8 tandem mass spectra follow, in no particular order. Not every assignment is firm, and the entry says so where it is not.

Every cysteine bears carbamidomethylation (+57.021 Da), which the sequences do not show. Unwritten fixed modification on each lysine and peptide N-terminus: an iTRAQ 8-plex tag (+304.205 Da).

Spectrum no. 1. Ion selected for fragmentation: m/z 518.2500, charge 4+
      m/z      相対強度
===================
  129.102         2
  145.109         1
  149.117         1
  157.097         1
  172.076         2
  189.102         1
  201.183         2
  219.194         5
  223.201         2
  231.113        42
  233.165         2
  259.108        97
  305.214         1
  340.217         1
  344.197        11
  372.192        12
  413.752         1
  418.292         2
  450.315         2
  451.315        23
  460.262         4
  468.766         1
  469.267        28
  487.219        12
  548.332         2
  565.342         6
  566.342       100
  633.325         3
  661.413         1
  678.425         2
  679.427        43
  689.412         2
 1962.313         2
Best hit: unassigned

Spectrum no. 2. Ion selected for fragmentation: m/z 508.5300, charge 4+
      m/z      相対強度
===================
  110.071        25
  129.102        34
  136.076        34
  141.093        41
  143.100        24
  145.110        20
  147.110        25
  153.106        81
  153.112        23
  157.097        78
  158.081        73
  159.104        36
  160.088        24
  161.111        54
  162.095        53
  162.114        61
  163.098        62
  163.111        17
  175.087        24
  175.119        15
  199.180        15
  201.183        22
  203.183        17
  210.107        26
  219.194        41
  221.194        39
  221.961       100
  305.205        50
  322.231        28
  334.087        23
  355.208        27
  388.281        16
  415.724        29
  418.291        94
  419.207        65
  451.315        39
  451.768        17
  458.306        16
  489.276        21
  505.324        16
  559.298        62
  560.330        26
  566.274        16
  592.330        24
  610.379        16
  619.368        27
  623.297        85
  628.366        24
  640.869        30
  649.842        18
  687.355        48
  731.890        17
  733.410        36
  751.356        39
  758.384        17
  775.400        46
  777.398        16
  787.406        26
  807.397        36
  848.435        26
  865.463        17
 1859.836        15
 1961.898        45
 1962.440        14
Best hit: ISGGNDKQGFPM(ox)R (0.90); alternatively ISGGNDKQGFP(ox)MR (0.05)
These differ only in where the modification sits.
PTMs: oxidation on M12
Calculated monoisotopic mass: 2030.0829 Da
Residues the ladder does not order: P11-M12
Fragment matches (top candidate): 175.119 = y1+, 210.107 = y3++, 355.208 = y3-CH4SO+, 418.291 = b1+, 419.207 = y3+, 505.324 = b2+, 559.298 = y5-CH4SO+, 560.330 = y7-CH4SO++, 566.274 = y4+, 592.330 = y7++, 619.368 = b4+, 623.297 = y5+, 640.869 = b7++, 649.842 = y8++, 687.355 = y6-CH4SO+, 733.410 = b5+, 751.356 = y6+, 775.400 = y12-CH4SO++, 807.397 = y12++, 848.435 = b6+

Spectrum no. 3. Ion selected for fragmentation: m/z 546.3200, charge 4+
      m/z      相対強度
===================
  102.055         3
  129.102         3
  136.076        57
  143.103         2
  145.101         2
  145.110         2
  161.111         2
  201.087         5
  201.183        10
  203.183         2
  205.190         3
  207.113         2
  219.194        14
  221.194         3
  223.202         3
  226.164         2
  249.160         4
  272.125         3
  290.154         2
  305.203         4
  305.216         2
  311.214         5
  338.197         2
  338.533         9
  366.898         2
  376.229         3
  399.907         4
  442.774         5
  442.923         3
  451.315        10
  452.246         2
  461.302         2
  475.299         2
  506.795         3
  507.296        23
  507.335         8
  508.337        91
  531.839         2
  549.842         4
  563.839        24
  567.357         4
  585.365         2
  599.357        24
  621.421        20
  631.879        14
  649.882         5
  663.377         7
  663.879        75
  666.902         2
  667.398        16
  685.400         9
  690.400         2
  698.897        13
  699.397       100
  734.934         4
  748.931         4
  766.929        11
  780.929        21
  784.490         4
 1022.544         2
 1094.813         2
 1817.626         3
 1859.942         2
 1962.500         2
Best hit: M(ox)KEIAEAYLGK via the M+1 peak (0.99)
PTMs: oxidation on M1
Calculated monoisotopic mass: 2180.2643 Da
Residues the ladder does not order: none
Fragment matches: 102.055 = immonium E, 136.076 = immonium Y, 201.087 = int(AE), 226.164 = y1++, 272.125 = int(AEA), 305.216 = tag ion, 311.214 = y3++, 442.774 = b2++, 451.315 = y1+, 452.246 = b1+, 507.296 = b3++, 508.337 = y2+, 563.839 = b4++, 599.357 = b5++, 621.421 = y3+, 663.879 = b6++, 699.397 = b7++, 780.929 = b8++, 784.490 = y4+

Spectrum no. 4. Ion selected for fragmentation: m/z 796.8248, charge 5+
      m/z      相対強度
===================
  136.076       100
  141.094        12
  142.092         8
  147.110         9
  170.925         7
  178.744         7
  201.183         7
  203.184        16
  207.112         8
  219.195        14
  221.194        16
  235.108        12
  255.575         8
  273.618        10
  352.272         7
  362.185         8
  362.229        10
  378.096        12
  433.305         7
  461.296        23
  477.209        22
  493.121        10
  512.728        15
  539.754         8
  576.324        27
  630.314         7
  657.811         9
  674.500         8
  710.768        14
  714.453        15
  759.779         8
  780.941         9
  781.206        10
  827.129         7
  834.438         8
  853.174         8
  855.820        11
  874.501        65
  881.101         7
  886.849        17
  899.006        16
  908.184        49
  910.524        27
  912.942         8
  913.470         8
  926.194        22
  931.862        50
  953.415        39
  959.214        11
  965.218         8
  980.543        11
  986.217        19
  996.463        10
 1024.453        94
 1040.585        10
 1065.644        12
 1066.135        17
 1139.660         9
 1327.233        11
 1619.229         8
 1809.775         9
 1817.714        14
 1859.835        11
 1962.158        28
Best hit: no confident match

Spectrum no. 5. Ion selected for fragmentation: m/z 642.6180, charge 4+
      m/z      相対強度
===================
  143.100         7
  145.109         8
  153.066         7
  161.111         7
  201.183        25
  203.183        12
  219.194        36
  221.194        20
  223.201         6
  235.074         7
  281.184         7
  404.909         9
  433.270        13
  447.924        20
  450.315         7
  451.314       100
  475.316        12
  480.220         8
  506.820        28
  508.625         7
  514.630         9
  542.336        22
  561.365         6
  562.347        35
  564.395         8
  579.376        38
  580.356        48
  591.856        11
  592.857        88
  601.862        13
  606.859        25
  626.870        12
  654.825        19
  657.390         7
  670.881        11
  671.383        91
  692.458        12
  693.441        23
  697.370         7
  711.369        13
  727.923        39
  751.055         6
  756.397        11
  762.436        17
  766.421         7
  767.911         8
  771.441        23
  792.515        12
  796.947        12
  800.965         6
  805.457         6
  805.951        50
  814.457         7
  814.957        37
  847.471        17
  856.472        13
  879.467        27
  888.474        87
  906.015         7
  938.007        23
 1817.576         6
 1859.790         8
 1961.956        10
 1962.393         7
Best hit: QFKAEEISSM(ox)VLQ(deam)K (0.70); alternatively QFKAEEISSM(ox)VLQK via the M+1 peak (0.20)
Either deamidation, or the instrument picked a heavier isotope.
Fragment matches (top candidate): 235.074 = int(SM(ox)), 433.270 = b1+, 451.314 = y1+, 506.820 = b3++, 542.336 = b4++, 562.347 = y2-H2O+, 606.859 = b5++, 671.383 = b6++, 693.441 = y3+, 727.923 = b7++, 762.436 = b8-H2O++, 771.441 = b8++, 792.515 = y4+, 805.951 = b9-H2O++, 814.957 = b9++, 879.467 = b10-H2O++, 888.474 = b10++, 938.007 = b11++

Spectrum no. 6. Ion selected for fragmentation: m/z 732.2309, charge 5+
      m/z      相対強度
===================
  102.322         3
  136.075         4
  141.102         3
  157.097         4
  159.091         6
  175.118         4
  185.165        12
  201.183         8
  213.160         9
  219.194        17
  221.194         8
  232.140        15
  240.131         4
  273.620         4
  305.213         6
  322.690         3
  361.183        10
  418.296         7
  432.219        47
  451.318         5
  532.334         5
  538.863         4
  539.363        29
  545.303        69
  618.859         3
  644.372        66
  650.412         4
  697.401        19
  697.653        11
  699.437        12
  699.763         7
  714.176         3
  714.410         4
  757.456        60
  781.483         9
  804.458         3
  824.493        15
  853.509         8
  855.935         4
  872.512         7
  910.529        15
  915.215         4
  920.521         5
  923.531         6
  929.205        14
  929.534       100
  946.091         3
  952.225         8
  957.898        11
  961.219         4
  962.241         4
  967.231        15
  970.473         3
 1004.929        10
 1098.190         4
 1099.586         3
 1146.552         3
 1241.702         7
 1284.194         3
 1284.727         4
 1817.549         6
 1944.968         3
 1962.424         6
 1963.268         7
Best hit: INIKPQVDKFVFESGNGIIVLAEGR via the M+1 peak (0.55); alternatively INIKPQVDKFVFESGN(deam)GIIVLAEGR (0.45)
Either deamidation, or the instrument picked a heavier isotope.
Fragment matches (top candidate): 175.118 = y1+, 185.165 = int(IV-CO), 213.160 = int(IV), 232.140 = y2+, 305.213 = tag ion, 322.690 = y6++, 361.183 = y3+, 418.296 = b1+, 432.219 = y4+, 532.334 = b2+, 539.363 = b4++, 545.303 = y5+, 644.372 = y6+, 650.412 = b9+++, 699.437 = b10+++, 699.763 = b10+++ 13C, 757.456 = y7+, 781.483 = b12+++, 824.493 = b13+++, 853.509 = b14+++, 872.512 = b15+++, 910.529 = b16+++, 929.534 = b17+++, 967.231 = b18+++, 1004.929 = b19+++, 1098.190 = b11++

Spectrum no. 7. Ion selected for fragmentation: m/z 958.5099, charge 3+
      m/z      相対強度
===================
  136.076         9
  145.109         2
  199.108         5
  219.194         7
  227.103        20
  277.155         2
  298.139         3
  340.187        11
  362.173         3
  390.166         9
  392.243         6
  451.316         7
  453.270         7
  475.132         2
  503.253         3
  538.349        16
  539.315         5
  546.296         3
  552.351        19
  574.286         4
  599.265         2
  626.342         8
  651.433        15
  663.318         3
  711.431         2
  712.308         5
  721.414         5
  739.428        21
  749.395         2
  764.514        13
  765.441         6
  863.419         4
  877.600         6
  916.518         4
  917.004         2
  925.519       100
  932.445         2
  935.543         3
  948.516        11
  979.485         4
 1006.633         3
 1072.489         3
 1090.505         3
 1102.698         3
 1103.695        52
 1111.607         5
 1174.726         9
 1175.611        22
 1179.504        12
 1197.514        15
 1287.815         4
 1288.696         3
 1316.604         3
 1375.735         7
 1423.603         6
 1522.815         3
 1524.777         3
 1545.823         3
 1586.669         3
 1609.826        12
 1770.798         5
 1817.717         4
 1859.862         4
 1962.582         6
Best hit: TYTLCGT(ph)P(ox)EYLAPEIILSK (0.45); alternatively TY(ph)TLCGTP(ox)EYLAPEIILSK (0.15); alternatively TYT(ph)LCGTP(ox)EYLAPEIILSK (0.15); alternatively T(ph)YTLCGTP(ox)EYLAPEIILSK (0.10)
These differ only in where the modification sits.
Fragment matches (top candidate): 136.076 = immonium Y, 298.139 = int(APE), 340.187 = int(PEI), 451.316 = y1+, 453.270 = int(PEII), 538.349 = y2+, 552.351 = y7++, 651.433 = y3+, 764.514 = y4+, 765.441 = b4-H2O+, 877.600 = y5+, 1006.633 = y6+, 1103.695 = y7+, 1174.726 = y8+, 1287.815 = y9+, 1423.603 = b9+, 1586.669 = b10+, 1770.798 = b12+

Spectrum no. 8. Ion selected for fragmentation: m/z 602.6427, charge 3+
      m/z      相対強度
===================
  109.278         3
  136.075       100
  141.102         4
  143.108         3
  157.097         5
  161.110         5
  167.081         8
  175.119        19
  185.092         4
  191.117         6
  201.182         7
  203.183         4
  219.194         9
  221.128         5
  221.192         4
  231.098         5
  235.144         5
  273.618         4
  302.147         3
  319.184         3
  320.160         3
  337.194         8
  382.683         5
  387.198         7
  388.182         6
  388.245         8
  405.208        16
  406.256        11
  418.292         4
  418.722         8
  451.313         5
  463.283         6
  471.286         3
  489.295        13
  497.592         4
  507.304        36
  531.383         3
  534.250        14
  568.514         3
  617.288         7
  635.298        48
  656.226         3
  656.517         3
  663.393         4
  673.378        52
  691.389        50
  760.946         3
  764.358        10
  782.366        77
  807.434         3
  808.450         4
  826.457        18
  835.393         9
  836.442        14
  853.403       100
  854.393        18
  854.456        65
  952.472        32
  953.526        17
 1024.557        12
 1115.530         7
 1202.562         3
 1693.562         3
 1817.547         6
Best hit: TTPSYVAFTETER (0.99)
PTMs: only the fixed ones
Calculated monoisotopic mass: 1804.9150 Da
Residues the ladder does not order: T11-E12
Fragment matches: 136.075 = immonium Y, 157.097 = int(PS-CO), 167.081 = int(PS-H2O), 175.119 = y1+, 185.092 = int(PS), 231.098 = int(TE), 302.147 = int(AFT-H2O), 320.160 = int(AFT), 382.683 = y6-H2O++, 387.198 = y3-H2O+, 388.182 = y3-NH3+, 405.208 = y3+, 406.256 = b1+, 489.295 = b2-H2O+, 507.304 = b2+, 534.250 = y4+, 617.288 = y5-H2O+, 635.298 = y5+, 663.393 = a4+, 673.378 = b4-H2O+, 691.389 = b4+, 764.358 = y6-H2O+, 782.366 = y6+, 826.457 = a5+, 835.393 = y7-H2O+, 836.442 = b5-H2O+, 853.403 = y7+, 854.393 = y7+ 13C, 854.456 = b5+, 952.472 = y8+, 953.526 = b6+, 1024.557 = b7+, 1115.530 = y9+, 1202.562 = y10+

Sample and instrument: The sample derives from Phaeodactylum tricornutum. Note that the instrument was LTQ Orbitrap Velos.